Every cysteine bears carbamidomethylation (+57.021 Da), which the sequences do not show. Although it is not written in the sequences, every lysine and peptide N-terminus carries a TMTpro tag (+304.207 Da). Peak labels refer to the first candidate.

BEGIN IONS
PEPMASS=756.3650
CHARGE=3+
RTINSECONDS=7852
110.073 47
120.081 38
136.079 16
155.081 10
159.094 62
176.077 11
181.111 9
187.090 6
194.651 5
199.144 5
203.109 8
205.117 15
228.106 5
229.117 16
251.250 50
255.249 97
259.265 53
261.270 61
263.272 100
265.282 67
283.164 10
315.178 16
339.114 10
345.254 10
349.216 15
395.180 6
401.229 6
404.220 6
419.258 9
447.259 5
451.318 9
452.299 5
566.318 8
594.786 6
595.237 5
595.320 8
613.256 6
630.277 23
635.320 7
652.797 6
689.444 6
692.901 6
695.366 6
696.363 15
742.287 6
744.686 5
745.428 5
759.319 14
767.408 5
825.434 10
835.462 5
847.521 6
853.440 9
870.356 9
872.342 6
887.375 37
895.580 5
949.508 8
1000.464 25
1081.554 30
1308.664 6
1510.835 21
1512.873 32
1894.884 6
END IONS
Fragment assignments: {"630.277": "y5", "759.319": "y6 +E", "887.375": "y7 +Q", "1000.464": "y8 +L", "419.258": "b1 +N", "566.318": "b2 +F", "695.366": "b3 +E", "853.440": "b5 +AS", "1081.554": "b7 +LD", "613.256": "y5-NH3", "742.287": "y6-NH3", "870.356": "y7-NH3", "949.508": "b6-NH3", "110.073": "imm. H", "120.081": "imm. F", "159.094": "imm. W"}
Interpretation: NFEASLDWLQEHACSR
P(correct): 99%
Chemical formula: C92[13C]7H148N26[15N]2O31S
Calculated monoisotopic mass: 2266.0762 Da
Precursor error: -1.3 ppm
Explained intensity: 30%
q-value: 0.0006
Order not fixed by the main ion series: A4-S5, L6-D7, H12-R16

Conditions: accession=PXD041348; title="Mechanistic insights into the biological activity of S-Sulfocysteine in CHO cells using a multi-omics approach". The analysed material came from Cricetulus griseus. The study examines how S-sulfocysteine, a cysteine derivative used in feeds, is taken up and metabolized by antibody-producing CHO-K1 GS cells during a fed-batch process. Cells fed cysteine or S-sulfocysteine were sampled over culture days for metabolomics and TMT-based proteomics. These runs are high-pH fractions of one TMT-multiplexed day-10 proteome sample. Proteins were digested with trypsin. Data acquired on timsTOF Pro.